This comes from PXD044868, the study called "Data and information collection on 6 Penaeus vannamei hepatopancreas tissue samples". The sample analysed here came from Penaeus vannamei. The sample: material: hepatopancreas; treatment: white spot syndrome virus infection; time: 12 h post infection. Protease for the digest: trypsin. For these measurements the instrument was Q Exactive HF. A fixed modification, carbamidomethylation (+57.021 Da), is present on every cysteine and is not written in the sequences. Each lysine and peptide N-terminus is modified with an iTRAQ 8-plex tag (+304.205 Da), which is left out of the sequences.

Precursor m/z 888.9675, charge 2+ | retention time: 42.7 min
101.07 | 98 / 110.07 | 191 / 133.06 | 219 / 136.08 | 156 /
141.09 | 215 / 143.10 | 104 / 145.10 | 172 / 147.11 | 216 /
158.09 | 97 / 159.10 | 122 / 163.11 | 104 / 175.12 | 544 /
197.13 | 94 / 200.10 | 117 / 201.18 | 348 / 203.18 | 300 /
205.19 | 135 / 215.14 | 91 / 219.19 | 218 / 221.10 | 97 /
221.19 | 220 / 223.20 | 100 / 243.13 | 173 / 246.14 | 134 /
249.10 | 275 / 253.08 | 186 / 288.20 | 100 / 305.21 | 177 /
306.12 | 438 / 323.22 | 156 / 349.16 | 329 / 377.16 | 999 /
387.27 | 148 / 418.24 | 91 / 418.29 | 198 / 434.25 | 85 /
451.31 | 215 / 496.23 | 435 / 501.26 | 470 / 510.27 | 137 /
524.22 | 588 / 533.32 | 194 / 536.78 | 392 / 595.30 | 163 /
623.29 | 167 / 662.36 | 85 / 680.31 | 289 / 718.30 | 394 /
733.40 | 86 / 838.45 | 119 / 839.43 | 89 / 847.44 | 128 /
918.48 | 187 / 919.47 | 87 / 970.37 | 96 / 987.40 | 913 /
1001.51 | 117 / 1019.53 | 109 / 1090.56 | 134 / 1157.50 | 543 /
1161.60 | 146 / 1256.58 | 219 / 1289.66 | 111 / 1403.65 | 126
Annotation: y1 at 133.06; y2 at 246.14; b1 at 418.29; b2 at 533.32; b3 at 662.36; b4 at 733.40; b6 at 847.44; b7 at 918.48; b8 at 1019.53; b9 at 1090.56; b10 at 1161.60; b11 at 1289.66; b8-H2O at 1001.51; Q immonium at 101.07
Candidate: LDEAGGATAAQIEIN [90%]
Modifications: only the fixed ones | Calculated mass: 1775.9208 Da | Backbone bonds with an ion: 12 of 14 | Protein: Myosin heavy chain type 1 (MYH1, K4Q111) | Protein positions: 1149-1163 | Neutral mass: 1775.920 Da | Termini: one end was not made by the enzyme